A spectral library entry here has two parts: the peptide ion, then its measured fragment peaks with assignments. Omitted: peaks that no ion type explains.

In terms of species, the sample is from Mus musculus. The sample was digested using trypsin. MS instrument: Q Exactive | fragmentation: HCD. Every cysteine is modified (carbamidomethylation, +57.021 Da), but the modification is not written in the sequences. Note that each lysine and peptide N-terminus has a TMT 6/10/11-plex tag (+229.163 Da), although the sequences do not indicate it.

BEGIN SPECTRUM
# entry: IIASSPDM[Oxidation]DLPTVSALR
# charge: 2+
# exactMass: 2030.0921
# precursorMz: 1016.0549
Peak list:
175.119 <11> "y1"
230.170 <100> "intact tag"
288.203 <2> "y2"
315.260 <28> "a1"
343.254 <48> "b1"
359.241 <3> "y3"
428.345 <7> "a2"
446.272 <3> "y4"
456.339 <26> "b2"
527.376 <22> "b3"
586.414 <2> "a4"
596.397 <4> "b4-18"
614.408 <15> "b4"
673.447 <5> "a5"
683.429 <5> "b5-18"
701.441 <11> "b5"
743.441 <8> "y7"
856.526 <30> "y8"
913.519 <7> "b7"
984.055 <16> "p-64^2+"
1054.589 <9> "y10-64"
1111.582 <7> "b9-64"
1266.674 <7> "y12-64"
1353.706 <2> "y13-64"
1440.731 <3> "y14-64"
1441.733 <3> "y14-64 isotope"
1511.763 <3> "y15-64"
1624.864 <3> "y16-64"
1625.856 <5> "y16-64 isotope"
END SPECTRUM
ID confidence: firm

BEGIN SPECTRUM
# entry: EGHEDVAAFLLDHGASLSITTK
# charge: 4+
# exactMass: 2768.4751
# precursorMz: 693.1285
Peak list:
102.056 <4> "imm E"
110.072 <25> "imm H"
120.081 <7> "imm F"
173.129 <8> "SL-28 internal"
195.088 <4> "GH internal"
201.124 <2> "SL internal"
225.099 <2> "DH-28 internal"
230.171 <23> "intact tag"
253.093 <3> "DH internal"
266.126 <2> "HGA internal"
277.151 <19> "b3^2+"
290.151 <2> "AAF internal"
310.115 <3> "DHG internal"
331.218 <2> "a1"
341.672 <14> "b4^2+"
359.213 <6> "b1"
376.276 <40> "y1"
390.180 <5> "b5-18^2+"
399.186 <100> "b5^2+"
416.235 <12> "b2"
448.720 <24> "b6^2+"
459.313 <2> "y2-18"
475.234 <4> "b7-18^2+"
477.324 <37> "y2"
484.239 <26> "b7^2+"
519.757 <22> "b8^2+"
525.299 <5> "a3"
553.295 <13> "b3"
578.372 <43> "y3"
593.291 <4> "b9^2+"
682.337 <3> "b4"
691.455 <6> "y4"
778.488 <7> "y5"
797.365 <9> "b5"
860.929 <3> "b14^2+"
861.432 <4> "b14^2+ isotope"
930.957 <4> "b16-18^2+"
931.461 <6> "b16-18^2+ isotope"
967.470 <3> "b7"
978.611 <2> "y7"
1031.015 <3> "b18-18^2+"
1038.506 <4> "b8"
1106.658 <2> "y9"
1185.578 <2> "b9"
1298.653 <2> "b10"
1526.773 <3> "b12"
END SPECTRUM
ID confidence: firm

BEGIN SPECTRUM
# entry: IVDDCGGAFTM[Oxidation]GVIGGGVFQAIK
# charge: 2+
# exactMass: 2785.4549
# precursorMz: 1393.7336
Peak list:
120.081 <15> "imm F"
230.170 <100> "intact tag"
271.141 <2> "GGGV internal"
275.081 <2> "CGG internal"
276.134 <3> "FQ internal"
315.260 <26> "a1"
343.255 <37> "b1"
347.172 <2> "FQA internal"
376.276 <53> "y1"
414.328 <6> "a2"
442.324 <18> "b2"
489.360 <19> "y2"
529.356 <1> "a3"
557.350 <38> "b3"
560.398 <18> "y3"
654.363 <1> "b4-18"
671.427 <4> "y4-17"
672.377 <34> "b4"
688.456 <8> "y4"
804.413 <5> "a5"
832.409 <3> "b5"
835.525 <9> "y5"
889.429 <5> "b6"
946.448 <11> "b7"
989.488 <5> "a8"
991.608 <2> "y7"
1017.488 <11> "b8"
1048.635 <4> "y8"
1105.657 <10> "y9"
1136.561 <2> "a9"
1164.555 <5> "b9"
1218.738 <3> "y10"
1247.595 <1> "b10-18"
1265.600 <2> "b10"
1374.836 <2> "y12"
1375.834 <3> "y12 isotope"
1405.662 <1> "b12-64"
1406.663 <1> "b12-64 isotope"
1457.862 <1> "y13-64"
1504.723 <2> "b13-64"
END SPECTRUM
ID confidence: firm

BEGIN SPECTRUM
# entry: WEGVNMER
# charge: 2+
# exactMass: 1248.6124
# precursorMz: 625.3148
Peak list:
102.056 <5> "imm E"
104.053 <10> "imm M"
112.087 <8> "imm R-17"
157.109 <3> "y1-18"
158.093 <16> "y1-17"
159.091 <2> "imm W"
175.119 <71> "y1"
230.171 <100> "intact tag"
271.140 <3> "GVN internal"
287.135 <6> "y2-17"
388.255 <10> "a1"
416.253 <11> "b1"
418.176 <3> "y3-17"
517.298 <6> "a2"
532.219 <6> "y4-17"
545.293 <16> "b2"
549.246 <2> "y4"
602.313 <26> "b3"
673.388 <7> "a4"
701.384 <14> "b4"
705.334 <17> "y6"
787.428 <2> "a5"
815.426 <24> "b5"
834.379 <5> "y7"
946.470 <6> "b6"
END SPECTRUM
ID confidence: firm

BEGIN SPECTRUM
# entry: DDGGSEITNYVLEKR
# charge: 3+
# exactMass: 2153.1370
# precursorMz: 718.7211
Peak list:
102.056 <11> "imm E"
112.088 <9> "imm R-17"
136.076 <37> "imm Y"
158.093 <11> "y1-17"
175.119 <66> "y1"
216.098 <10> "TN internal"
230.171 <100> "intact tag"
266.692 <59> "y2^2+"
345.198 <37> "b1"
460.225 <65> "b2"
515.352 <8> "y2-17"
517.248 <9> "b3"
518.822 <8> "y6^2+"
532.378 <24> "y2"
574.269 <16> "b4"
626.367 <8> "y8^2+"
633.304 <9> "a5"
643.289 <13> "b5-18"
644.394 <14> "y3-17"
661.300 <22> "b5"
682.908 <12> "y9^2+"
713.050 <11> "p-17^3+"
757.476 <10> "y4-17"
762.347 <11> "a6"
772.332 <9> "b6-18"
774.506 <16> "y4"
790.343 <79> "b6"
847.968 <23> "y13^2+"
848.470 <33> "y13^2+ isotope"
873.574 <16> "y5"
903.427 <25> "b7"
986.461 <9> "b8-18"
1118.517 <13> "b9"
1251.727 <12> "y8"
END SPECTRUM
ID confidence: firm

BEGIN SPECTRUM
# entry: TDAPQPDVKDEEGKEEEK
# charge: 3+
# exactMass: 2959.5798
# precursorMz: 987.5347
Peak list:
230.171 <77> "intact tag"
331.218 <23> "b1"
376.276 <17> "y1"
446.245 <100> "b2"
517.282 <21> "b3"
634.360 <5> "y3"
718.391 <13> "y8^2+"
742.394 <15> "b5"
954.473 <19> "b7"
981.534 <5> "p-18^3+"
981.867 <9> "p-17^3+"
1004.066 <22> "y11^2+"
1110.100 <11> "y13^2+"
1258.178 <5> "y16^2+"
1435.770 <5> "y8"
END SPECTRUM
ID confidence: firm